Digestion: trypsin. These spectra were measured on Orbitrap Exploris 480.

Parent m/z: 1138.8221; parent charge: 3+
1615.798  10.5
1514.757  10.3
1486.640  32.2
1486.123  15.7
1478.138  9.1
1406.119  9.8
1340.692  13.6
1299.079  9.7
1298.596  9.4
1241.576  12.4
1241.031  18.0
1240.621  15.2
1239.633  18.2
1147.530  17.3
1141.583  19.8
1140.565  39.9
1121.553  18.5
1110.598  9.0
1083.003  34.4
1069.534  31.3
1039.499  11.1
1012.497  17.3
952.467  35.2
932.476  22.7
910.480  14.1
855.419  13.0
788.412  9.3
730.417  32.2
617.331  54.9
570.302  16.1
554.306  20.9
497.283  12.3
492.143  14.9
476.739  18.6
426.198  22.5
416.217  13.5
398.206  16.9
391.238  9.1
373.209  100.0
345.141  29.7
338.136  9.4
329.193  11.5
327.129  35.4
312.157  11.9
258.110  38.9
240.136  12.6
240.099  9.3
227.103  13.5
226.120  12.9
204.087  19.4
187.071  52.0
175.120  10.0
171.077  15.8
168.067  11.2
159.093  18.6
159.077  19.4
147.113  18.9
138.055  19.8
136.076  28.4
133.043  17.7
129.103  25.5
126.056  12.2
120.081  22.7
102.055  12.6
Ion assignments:
147.113  y1+
373.209  y3+
617.331  y5+
730.417  y6+
932.476  y8+
1069.534  y9+
1140.565  y10+
1239.633  y11+
1340.692  y12+
1514.757  y13+
1615.798  y14+
1039.499  y18++
1083.003  y19++
1147.530  y20++
1406.119  y24++
1486.123  y25++
187.071  b2+
258.110  b3+
345.141  b4+
129.103  y1-H2O+
240.099  b3-H2O+
327.129  b4-H2O+
426.198  b5-H2O+
159.077  a2+
227.103  internal PE
492.143  internal C(cam)SED
102.055  imm E
120.081  imm F
133.043  imm C(cam)
159.093  imm W
Interpretation: GEASVC(cam)SEDWESGEEFTC(pam)TVAHSDLPFPEK (0.90)
Modified residues: carbamidomethylation on C6 and propionamide on C18
Molecular formula: C146H212N36O55S2
Calculated mass: 3413.4340 Da
Matched intensity: 60%